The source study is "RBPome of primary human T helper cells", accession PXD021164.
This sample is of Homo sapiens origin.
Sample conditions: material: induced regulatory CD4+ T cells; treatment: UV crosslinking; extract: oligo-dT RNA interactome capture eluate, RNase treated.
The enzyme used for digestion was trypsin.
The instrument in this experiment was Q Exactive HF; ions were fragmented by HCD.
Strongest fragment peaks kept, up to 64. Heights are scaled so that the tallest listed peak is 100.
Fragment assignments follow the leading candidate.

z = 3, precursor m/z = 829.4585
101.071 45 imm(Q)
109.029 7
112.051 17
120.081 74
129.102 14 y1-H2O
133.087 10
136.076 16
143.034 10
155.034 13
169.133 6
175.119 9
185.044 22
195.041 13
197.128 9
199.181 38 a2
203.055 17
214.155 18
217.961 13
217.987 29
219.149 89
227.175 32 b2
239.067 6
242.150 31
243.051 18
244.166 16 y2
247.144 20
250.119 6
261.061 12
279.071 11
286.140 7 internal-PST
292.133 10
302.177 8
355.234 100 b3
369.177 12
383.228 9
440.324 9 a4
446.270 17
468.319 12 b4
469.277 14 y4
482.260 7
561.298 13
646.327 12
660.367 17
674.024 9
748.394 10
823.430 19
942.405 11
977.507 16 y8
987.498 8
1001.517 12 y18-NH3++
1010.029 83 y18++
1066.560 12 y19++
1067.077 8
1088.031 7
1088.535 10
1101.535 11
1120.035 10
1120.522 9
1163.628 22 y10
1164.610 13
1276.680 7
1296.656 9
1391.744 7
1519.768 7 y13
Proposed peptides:
1. LLQLPSTTIENISVSVH(cam)QPQPK | 35%